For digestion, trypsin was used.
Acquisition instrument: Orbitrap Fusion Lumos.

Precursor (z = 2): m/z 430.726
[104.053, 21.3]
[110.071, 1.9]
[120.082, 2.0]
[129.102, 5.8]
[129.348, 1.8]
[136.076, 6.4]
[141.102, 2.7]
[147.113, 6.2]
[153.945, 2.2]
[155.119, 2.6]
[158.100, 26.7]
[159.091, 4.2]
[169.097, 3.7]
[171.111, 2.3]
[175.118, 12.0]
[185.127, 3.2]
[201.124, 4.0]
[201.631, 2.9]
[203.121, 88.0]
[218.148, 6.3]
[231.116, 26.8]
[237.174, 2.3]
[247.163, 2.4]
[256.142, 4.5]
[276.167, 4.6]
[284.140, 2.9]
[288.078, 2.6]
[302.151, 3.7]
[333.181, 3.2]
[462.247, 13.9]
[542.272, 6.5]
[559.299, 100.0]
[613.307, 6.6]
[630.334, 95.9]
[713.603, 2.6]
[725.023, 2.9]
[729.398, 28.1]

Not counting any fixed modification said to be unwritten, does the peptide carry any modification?
No modification to report.

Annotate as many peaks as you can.
y1 +R (175.118), y2 +T (276.167), y3 +W (462.247), y4 +P (559.299), y5 +A (630.334), y6 +V (729.398), b2 +MV (231.116), b3 +A (302.151), y4-NH3 (542.272), y5-NH3 (613.307), b3-H2O (284.140), a2 (203.121), AP-CO internal (141.102), AP internal (169.097), VA internal (171.111), imm. M (104.053), imm. W (159.091)

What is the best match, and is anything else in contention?
MVAPWTR
Certainty: 99%
Alternatives: nothing close

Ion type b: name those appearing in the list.
b2 and b3.